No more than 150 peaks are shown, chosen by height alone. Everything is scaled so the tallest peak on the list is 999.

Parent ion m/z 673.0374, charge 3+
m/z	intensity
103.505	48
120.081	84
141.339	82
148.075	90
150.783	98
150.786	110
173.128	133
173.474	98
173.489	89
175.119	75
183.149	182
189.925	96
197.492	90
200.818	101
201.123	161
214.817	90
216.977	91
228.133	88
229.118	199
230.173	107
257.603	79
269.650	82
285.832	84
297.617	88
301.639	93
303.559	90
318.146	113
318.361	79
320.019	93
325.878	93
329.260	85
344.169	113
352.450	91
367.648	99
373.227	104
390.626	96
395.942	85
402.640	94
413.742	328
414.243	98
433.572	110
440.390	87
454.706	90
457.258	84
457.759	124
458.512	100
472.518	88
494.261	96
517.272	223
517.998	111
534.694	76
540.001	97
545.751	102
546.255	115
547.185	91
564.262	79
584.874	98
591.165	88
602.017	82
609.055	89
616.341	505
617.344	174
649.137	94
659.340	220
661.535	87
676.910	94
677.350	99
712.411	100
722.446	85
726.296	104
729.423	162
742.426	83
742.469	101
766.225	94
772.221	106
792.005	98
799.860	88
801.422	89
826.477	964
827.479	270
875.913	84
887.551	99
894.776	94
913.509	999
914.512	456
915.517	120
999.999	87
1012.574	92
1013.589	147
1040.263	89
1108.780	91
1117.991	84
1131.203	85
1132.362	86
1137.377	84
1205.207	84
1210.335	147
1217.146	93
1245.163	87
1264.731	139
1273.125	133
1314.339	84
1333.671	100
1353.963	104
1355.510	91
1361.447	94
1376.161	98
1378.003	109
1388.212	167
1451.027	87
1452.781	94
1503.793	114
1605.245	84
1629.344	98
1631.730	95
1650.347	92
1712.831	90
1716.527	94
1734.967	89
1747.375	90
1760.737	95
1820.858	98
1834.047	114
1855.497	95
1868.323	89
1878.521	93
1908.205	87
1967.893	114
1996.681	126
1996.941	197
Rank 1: IDFTSILNTVSPIVENVR 90%
Modifications: none
Elemental formula: C90H149N23O29
Calculated monoisotopic mass: 2016.0892 Da
Mass error: +0.6 ppm
From protein: Histidinol dehydrogenase, chloroplastic (CHLRE_02g077350v5, A0A2K3E0A8)
Residues: 29-46
Organism: Chlamydomonas reinhardtii
Precursor neutral mass: 2016.090 Da
Stretches of unproven order: I1-D2, F3-S5, L7-T9, E15-V17
Fragment assignments: 913.509 y8+ | 826.477 y7+ | 616.341 y5+ | 914.512 y8+ M+1 | 413.742 y7++ | 827.479 y7+ M+1 | 517.272 y4+ | 659.340 b6-H2O+ | 229.118 b2+ | 617.344 y5+ M+1 | 729.423 y6+ | 201.123 a2+ | 915.517 y8+ M+2 | 546.255 b5-H2O+ | 677.350 b6+ | 414.243 y7++ M+1 | 1012.574 y9+ | 457.258 y8++ | 120.081 F immonium | 564.262 b5+ | 175.119 y1+

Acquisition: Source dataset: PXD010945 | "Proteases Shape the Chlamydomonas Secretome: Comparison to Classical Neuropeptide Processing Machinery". The sample analysed here came from Chlamydomonas reinhardtii. Sample details: material: soluble secretome of mating gametes; extract: SDS-PAGE gel slice, tryptic digest. The proteins had been digested by trypsin. The mass spectrometer was Orbitrap Fusion.